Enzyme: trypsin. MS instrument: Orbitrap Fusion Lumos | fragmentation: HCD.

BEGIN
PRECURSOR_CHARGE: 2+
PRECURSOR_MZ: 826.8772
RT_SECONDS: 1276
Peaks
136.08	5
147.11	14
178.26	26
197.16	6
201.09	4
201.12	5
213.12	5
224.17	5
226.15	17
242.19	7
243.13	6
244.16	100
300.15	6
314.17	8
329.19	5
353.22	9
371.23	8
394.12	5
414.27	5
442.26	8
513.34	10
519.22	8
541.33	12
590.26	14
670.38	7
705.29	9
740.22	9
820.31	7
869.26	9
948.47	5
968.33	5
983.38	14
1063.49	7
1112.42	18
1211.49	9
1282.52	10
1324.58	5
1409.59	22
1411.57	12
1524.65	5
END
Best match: KLEAVEYDDAC[Carbamidomethyl]DPK (0.99)
Elemental formula: C70H109N17O27S
Theoretical neutral mass: 1651.7400 Da
Peak assignments:
* 136.08 = imm Y
* 147.11 = y1
* 201.09 = int EA
* 224.17 = b2-H2O
* 226.15 = y2-H2O
* 242.19 = b2
* 243.13 = int LE
* 244.16 = y2
* 300.15 = int EAV
* 314.17 = int LEA
* 353.22 = b3-H2O
* 371.23 = b3
* 394.12 = int YDD
* 414.27 = a4
* 442.26 = b4
* 513.34 = a5
* 519.22 = y4
* 541.33 = b5
* 590.26 = y5
* 670.38 = b6
* 705.29 = y6
* 820.31 = y7
* 948.47 = b8
* 983.38 = y8
* 1063.49 = b9
* 1112.42 = y9
* 1211.49 = y10
* 1282.52 = y11
* 1409.59 = b12
* 1411.57 = y12
* 1524.65 = y13